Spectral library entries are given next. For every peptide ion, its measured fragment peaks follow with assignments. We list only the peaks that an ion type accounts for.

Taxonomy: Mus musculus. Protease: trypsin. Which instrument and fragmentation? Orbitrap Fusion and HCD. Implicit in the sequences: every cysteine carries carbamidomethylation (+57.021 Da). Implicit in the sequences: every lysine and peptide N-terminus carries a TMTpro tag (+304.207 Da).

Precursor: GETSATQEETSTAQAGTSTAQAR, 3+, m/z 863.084
#1 592.327 329 b3+
#2 633.330 245 y6+
#3 679.359 397 b4+
#4 750.397 976 b5+
#5 791.405 999 y8+
#6 851.448 736 b6+
#7 972.482 243 y10-H2O+
#8 979.508 446 b7+
#9 990.498 615 y10+
#10 1061.541 440 y11+
#11 1162.585 324 y12+
#12 1237.590 294 b9+
Reliability: 99%

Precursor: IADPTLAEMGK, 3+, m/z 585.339
#1 102.055 64 immonium E
#2 104.053 56 immonium M
#3 157.134 42 internal-LA-CO
#4 173.092 41 internal-AE-CO
#5 185.129 50 internal-LA
#6 201.087 125 internal-AE
#7 254.675 27 y2++
#8 305.216 93 cleaved tag
#9 314.172 30 internal-LAE
#10 418.299 160 b1+
#11 451.321 276 y1+
#12 489.337 156 b2+
#13 508.343 942 y2+
#14 604.364 999 b3+
#15 639.384 357 y3+
#16 701.416 31 b4+
#17 750.418 59 y4-H2O+
#18 768.426 201 y4+
#19 774.472 37 a5+
#20 784.454 852 b5-H2O+
#21 802.465 653 b5+
#22 839.464 106 y5+
#23 887.560 28 a6+
#24 915.549 90 b6+
#25 986.589 58 b7+
#26 1115.629 40 b8+
Reliability: 99%

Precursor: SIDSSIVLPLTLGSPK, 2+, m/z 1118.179
#1 305.215 177 cleaved tag
#2 392.249 156 b1+
#3 451.322 291 y1+
#4 548.375 999 y2+
#5 620.359 406 b3+
#6 635.409 175 y3+
#7 692.427 340 y4+
#8 794.425 316 b5+
#9 879.515 127 a6+
#10 889.494 156 b6-H2O+
#11 906.568 179 y6+
#12 907.509 614 b6+
#13 1006.577 973 b7+
#14 1229.779 203 y9+
Reliability: 99%

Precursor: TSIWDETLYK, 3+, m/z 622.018
#1 102.055 80 immonium E
#2 136.076 203 immonium Y
#3 159.092 435 immonium W
#4 187.145 82 internal-TL-CO
#5 215.139 57 internal-TL
#6 217.083 62 internal-DE-CO
#7 245.078 162 internal-DE
#8 302.114 212 internal-WD
#9 305.215 133 cleaved tag
#10 406.265 134 b1+
#11 451.322 917 y1+
#12 475.287 81 b2-H2O+
#13 493.296 389 b2+
#14 578.387 164 a3+
#15 588.369 139 b3-H2O+
#16 606.380 887 b3+
#17 614.386 999 y2+
#18 727.468 149 y3+
#19 764.464 66 a4+
#20 792.461 310 b4+
#21 907.487 412 b5+
#22 1036.533 211 b6+
#23 1119.568 235 b7-H2O+
#24 1137.578 121 b7+
Reliability: 99%

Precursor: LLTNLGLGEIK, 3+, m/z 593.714
#1 102.055 53 immonium E
#2 300.156 52 internal-LGE
#3 305.215 151 cleaved tag
#4 418.300 223 b1+
#5 451.322 999 y1+
#6 531.385 193 b2+
#7 564.406 266 y2+
#8 614.421 83 b3-H2O+
#9 632.431 74 b3+
#10 693.450 107 y3+
#11 728.470 76 b4-H2O+
#12 732.461 47 y4-H2O+
#13 746.475 543 b4+
#14 750.471 258 y4+
#15 859.557 98 b5+
#16 899.554 51 b6-NH3+
#17 916.581 339 b6+
#18 920.573 47 y6+
#19 1029.664 52 b7+
Reliability: 99%

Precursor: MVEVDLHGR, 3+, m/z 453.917
#1 102.055 317 immonium E
#2 110.071 999 immonium H
#3 175.119 417 y1+
#4 185.104 341 y3++
#5 232.141 343 y2+
#6 251.150 147 internal-LH
#7 305.215 455 cleaved tag
#8 352.174 162 y3-NH3+
#9 369.201 434 y3+
#10 408.262 144 a1+
#11 436.257 856 b1+
#12 482.285 510 y4+
#13 535.326 558 b2+
#14 597.310 480 y5+
#15 664.368 757 b3+
#16 696.382 213 y6+
#17 878.465 177 b5+
Reliability: 99%